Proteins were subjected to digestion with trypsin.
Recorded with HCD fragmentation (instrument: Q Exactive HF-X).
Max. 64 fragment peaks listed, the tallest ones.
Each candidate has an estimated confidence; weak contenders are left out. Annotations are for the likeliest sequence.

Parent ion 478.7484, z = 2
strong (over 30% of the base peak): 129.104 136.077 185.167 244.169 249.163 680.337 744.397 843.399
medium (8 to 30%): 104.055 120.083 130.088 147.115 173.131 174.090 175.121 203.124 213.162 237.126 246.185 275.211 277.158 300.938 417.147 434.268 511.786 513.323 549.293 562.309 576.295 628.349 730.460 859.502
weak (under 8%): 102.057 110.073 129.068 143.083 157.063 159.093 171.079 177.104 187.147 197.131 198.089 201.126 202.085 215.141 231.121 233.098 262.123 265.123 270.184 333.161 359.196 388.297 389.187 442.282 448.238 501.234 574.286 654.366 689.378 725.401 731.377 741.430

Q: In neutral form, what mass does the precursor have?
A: Neutral mass = 2 × (m/z − 1.00728) = 955.482 Da.

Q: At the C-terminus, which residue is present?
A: Lysine [K].

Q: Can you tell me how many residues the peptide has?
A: 8 residues in total.

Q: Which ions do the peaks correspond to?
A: M immonium = 104.055, y1-H2O = 129.104, y1-NH3 = 130.088, Y immonium = 136.077, y1 = 147.115, int. TV-CO = 173.131, int. TV = 201.126, y2 = 246.185, a2 = 249.163, b2 = 277.158, y4 = 434.268, y5 = 549.293, y6 = 680.337, y7 = 843.399

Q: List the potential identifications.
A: LYMDSTVK
Certainty: firm